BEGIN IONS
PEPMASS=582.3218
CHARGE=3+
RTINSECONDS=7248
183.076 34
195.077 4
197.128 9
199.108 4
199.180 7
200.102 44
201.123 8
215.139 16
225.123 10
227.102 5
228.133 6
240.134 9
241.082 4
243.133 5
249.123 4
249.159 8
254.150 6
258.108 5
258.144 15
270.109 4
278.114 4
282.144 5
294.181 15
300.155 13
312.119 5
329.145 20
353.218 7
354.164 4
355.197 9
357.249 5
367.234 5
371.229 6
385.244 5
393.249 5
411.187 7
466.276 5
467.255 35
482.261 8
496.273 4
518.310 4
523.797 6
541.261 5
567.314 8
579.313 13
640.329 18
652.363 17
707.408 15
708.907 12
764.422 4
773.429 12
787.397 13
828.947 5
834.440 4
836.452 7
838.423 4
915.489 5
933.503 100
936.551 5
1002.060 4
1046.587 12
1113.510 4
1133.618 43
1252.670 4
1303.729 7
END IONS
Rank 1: AQELGISLPEKGEVFK (confidence 99%)
Modifications: none; Molecular formula: C79H129N19O25; Calculated mass: 1743.9407 Da; Precursor error: +1.6 ppm; Explained intensity: 80%; Bonds covered: 11 of 15; Protein: Citramalate synthase (leuA-1, Q8KES0); Position in protein: 341-356; Order not fixed by the main ion series: A1-Q2, G5-I6, G12-E13, F15-K16
Peak labels: 294.181: y2, 393.249: y3, 197.128: y3²⁺, 579.313: y5, 707.408: y6, 836.452: y7, 933.503: y8, 467.255: y8²⁺, 1046.587: y9, 523.797: y9²⁺, 1133.618: y10, 567.314: y10²⁺, 1303.729: y12, 652.363: y12²⁺, 708.907: y13²⁺, 773.429: y14²⁺, 200.102: b2, 329.145: b3, 915.489: y8-H2O, 764.422: y14-H2O²⁺, 828.947: y15-NH3²⁺, 183.076: b2-NH3, 312.119: b3-NH3, 199.108: PE-CO internal, 201.123: IS internal, 215.139: EL-CO internal, 225.123: EL-H2O internal, 227.102: PE internal, 240.134: EK-H2O internal, 243.133: EL internal, 258.108: QE internal, 258.144: EK internal, 282.144: ELG-H2O internal, 300.155: ELG internal, 355.197: PEK internal, 371.229: LGIS internal, 541.261: PEKGE internal, 640.329: PEKGEV internal

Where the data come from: In terms of species, the sample is from Chlorobaculum tepidum TLS. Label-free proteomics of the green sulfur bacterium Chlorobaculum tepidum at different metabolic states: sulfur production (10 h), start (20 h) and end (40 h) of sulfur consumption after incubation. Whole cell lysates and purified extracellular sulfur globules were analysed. Experimental condition: material: whole cell lysate; time: 20 hours post incubation. Proteolysis was carried out with trypsin. Fragmentation was carried out by HCD.